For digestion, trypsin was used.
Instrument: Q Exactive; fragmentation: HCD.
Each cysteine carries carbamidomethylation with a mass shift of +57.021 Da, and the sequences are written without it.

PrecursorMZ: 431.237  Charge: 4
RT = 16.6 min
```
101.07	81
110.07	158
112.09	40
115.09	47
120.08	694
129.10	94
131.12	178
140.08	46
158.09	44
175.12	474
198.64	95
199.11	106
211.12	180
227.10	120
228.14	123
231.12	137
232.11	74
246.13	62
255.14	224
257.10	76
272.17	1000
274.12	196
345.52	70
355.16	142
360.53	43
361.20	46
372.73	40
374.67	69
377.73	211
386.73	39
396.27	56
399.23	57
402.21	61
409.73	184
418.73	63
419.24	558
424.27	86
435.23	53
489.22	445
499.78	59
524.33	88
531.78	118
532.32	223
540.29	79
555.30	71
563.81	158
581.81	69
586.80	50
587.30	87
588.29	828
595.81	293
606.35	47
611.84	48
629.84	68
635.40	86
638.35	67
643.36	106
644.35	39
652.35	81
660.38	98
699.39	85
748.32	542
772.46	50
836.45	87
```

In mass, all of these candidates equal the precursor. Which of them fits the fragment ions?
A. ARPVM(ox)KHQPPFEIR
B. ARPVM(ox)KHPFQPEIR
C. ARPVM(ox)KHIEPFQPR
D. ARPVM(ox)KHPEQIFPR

D

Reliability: 0.99
What each peak is: imm Q 101.07 | imm H 110.07 | imm R-NH3 112.09 | imm F 120.08 | y1-NH3+ 158.09 | y1+ 175.12 | PE-CO internal 199.11 | b2-NH3+ 211.12 | PE internal 227.10 | b2+ 228.14 | y2-NH3+ 255.14 | y2+ 272.17 | PEQ internal 355.16 | a4+ 396.27 | y3-NH3+ 402.21 | b7-H2O++ 409.73 | b7++ 418.73 | y3+ 419.24 | b4+ 424.27 | b9++ 531.78 | y4+ 532.32 | b10-H2O++ 586.80 | b10-NH3++ 587.30 | b10++ 595.81 | b6-CH4SO+ 635.40 | y5-NH3+ 643.36 | b11++ 652.35 | y5+ 660.38 | b6+ 699.39 | b7-CH4SO+ 772.46 | b7+ 836.45